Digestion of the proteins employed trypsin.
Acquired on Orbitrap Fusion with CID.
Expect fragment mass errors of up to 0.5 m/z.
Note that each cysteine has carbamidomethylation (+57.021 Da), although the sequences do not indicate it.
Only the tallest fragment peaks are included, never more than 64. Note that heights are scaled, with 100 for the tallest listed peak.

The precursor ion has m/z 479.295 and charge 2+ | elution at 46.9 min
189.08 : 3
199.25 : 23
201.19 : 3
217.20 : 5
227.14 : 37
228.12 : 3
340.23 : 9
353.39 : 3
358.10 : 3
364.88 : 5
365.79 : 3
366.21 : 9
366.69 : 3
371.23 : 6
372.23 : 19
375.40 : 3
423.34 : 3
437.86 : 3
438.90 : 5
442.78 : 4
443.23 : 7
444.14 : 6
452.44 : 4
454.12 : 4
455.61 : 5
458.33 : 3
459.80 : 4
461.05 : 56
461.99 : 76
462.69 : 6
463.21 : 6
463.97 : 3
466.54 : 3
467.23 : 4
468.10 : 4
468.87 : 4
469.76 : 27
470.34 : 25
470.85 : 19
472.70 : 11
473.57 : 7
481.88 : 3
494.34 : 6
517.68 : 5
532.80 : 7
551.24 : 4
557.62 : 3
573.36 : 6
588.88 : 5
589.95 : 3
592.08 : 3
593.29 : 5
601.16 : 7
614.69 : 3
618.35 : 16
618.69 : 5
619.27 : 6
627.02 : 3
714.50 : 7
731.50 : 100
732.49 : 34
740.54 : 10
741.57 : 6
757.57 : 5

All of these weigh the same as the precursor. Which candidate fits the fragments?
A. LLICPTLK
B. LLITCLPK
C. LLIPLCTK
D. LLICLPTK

The peptide is LLITCLPK (B).

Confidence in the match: 0.98
Fragment annotation: y6 (731.50), b2 (227.14), y6 M+1 (732.49), prec-H2O^2+ (470.34), a2 (199.25), y5 (618.35), y6^2+ (366.21), b3 (340.23), b4-H2O (423.34)